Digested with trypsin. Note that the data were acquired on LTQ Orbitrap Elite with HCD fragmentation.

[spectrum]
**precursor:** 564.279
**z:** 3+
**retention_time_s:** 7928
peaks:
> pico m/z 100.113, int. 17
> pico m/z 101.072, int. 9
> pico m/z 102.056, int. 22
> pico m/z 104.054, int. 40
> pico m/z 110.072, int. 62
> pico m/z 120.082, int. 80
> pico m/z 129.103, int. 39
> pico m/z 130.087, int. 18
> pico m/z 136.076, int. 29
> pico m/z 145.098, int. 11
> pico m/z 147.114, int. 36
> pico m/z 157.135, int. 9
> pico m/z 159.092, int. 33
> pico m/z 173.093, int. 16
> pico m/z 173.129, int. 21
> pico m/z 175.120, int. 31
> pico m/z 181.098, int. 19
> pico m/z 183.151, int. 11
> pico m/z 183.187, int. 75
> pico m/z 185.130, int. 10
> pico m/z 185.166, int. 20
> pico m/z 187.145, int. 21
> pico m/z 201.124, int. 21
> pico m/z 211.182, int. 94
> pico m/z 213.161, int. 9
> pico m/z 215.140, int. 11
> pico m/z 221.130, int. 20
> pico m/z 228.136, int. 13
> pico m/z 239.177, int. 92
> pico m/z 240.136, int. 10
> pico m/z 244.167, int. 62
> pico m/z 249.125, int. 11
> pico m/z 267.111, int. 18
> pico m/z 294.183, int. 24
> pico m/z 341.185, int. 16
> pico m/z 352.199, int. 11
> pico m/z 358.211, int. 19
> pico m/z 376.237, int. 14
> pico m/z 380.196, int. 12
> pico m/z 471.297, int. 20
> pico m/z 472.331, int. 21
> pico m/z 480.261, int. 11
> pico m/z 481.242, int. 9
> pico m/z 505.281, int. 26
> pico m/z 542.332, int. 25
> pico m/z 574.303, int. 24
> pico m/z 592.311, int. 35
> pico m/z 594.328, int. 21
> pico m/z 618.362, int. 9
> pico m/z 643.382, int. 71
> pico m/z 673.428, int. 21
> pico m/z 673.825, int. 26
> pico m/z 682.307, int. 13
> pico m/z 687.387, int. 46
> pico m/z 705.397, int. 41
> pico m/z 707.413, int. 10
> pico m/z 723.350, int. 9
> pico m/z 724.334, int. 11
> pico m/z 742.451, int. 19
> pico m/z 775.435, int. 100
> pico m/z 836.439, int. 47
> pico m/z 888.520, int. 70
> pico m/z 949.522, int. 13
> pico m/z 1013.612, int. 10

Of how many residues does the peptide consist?
Residue count: 13.

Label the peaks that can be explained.
147.114,y1 +K
294.183,y2 +F
480.261,y3 +W
724.334,y5 +DE
682.307,y10^2
215.140,b2 +IT
594.328,b5 +IHE
707.413,b6 +I
129.103,y1-H2O
130.087,y1-NH3
187.145,a2
352.199,int TIH
380.196,int IHE
481.242,int TIHE
102.056,Imm-E
104.054,Imm-M
110.072,Imm-H
120.082,Imm-F
159.092,Imm-W

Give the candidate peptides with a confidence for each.
ITIHEIMEDEWFK, probability 0.99